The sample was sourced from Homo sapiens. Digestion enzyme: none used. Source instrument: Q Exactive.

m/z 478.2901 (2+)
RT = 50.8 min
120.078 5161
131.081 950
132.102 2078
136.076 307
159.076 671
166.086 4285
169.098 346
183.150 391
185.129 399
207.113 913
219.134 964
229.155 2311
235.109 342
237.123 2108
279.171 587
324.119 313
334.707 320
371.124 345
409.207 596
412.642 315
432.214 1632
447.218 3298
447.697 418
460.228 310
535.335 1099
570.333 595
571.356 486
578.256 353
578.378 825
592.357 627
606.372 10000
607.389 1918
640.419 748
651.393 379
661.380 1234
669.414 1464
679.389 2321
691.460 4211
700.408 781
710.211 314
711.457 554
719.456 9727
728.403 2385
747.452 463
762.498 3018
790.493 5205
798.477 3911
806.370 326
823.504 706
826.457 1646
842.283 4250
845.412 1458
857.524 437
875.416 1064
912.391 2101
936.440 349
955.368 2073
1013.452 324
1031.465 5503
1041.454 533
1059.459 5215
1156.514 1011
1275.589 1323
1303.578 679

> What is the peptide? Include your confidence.
RPLPAALAF (confident)

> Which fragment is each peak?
{"166.086": "y1", "237.123": "y2", "535.335": "b5", "578.378": "a6", "606.372": "b6", "691.460": "a7", "719.456": "b7", "762.498": "a8", "790.493": "b8"}

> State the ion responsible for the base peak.
The peak at m/z 606.372 is b6: the first 6 residues (RPLPAA), charge 1+.

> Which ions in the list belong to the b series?
b5, b6, b7 and b8.